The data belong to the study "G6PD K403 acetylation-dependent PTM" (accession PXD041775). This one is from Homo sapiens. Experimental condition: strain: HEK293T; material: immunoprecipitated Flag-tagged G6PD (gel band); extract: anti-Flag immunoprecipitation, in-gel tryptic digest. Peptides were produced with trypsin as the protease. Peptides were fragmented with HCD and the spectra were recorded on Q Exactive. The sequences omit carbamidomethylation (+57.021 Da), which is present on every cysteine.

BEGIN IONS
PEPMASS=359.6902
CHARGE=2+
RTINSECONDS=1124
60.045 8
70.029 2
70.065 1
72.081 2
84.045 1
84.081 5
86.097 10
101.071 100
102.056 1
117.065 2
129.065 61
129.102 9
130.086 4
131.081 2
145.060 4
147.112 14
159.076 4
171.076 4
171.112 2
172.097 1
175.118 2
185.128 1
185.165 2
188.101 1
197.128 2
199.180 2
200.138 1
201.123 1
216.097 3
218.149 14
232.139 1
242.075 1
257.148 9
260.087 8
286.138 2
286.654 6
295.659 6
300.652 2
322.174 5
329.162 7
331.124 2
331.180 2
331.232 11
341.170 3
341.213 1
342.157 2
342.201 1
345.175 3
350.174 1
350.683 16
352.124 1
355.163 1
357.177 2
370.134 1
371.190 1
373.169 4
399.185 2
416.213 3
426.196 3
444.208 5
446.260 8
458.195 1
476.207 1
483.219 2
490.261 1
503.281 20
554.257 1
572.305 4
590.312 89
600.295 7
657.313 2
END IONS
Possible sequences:
  GASGDLAK [99%]
Modified residues: none; Molecular formula: C29H51N9O12; Monoisotopic mass: 717.3657 Da; Protein: Glucose-6-phosphate 1-dehydrogenase (G6PD, P11413); Protein positions: 38-45; Order not fixed by the main ion series: none
Fragment ions: 147.112: y1+, 218.149: y2+, 331.232: y3+, 446.260: y4+, 503.281: y5+, 590.312: y6+, 295.659: y6++, 331.180: y7++, 129.065: b2+, 216.097: b3+, 129.102: y1-H2O+, 130.086: y1-NH3+, 200.138: y2-H2O+, 201.123: y2-NH3+, 572.305: y6-H2O+, 286.654: y6-H2O++, 322.174: y7-H2O++, 370.134: b5-H2O+, 483.219: b6-H2O+, 554.257: b7-H2O+, 101.071: a2+, 188.101: a3+, 350.683: precursor-H2O++, 117.065: internal SG-CO, 131.081: internal AS-CO, 145.060: internal SG, 159.076: internal AS, 185.128: internal LA, 242.075: internal SGD-H2O, 260.087: internal SGD, 286.138: internal GDL, 331.124: internal ASGD, 357.177: internal GDLA, 373.169: internal SGDL, 60.045: imm(S), 84.081: imm(K-NH3), 86.097: imm(L/I)